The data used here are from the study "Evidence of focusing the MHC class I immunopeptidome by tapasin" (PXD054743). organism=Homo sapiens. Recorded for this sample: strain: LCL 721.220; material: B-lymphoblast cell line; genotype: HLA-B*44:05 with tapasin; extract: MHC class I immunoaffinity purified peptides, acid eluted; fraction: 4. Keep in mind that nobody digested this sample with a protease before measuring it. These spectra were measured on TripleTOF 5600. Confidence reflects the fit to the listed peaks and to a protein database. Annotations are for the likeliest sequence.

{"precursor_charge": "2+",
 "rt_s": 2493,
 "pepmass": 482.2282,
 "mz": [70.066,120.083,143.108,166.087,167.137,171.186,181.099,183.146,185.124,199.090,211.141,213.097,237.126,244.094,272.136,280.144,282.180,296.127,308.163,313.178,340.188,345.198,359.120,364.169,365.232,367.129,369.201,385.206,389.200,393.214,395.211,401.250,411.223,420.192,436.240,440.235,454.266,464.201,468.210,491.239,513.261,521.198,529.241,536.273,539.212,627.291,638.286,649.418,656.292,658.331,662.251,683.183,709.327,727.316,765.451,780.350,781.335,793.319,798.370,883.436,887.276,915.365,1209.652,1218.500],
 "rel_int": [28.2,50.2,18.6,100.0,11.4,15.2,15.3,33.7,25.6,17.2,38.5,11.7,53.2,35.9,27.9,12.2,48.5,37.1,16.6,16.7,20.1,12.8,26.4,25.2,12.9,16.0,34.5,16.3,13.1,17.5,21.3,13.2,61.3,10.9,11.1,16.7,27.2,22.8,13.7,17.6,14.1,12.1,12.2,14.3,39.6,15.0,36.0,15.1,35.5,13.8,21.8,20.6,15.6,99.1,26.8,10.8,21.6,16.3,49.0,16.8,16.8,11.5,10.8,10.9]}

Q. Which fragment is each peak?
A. 166.087 = y1 | 727.316 = b7 | 237.126 = y2 | 120.083 = Imm-F | 798.370 = b8 | 539.212 = b5-H2O | 638.286 = b6-H2O | 244.094 = b2 | 656.292 = b6 | 70.066 = Imm-P | 359.120 = b3 | 781.335 = b8-NH3 | 308.163 = y3 | 709.327 = b7-H2O | 780.350 = b8-H2O

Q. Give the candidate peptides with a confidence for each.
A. NEDPTVAAF
Match confidence: confident, 99%

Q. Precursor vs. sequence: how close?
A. The deviation from the calculated m/z of 482.2245 is +7.6 ppm.

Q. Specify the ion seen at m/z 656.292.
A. m/z 656.292 is identified as b6, representing the first 6 residues (NEDPTV), charge 1+.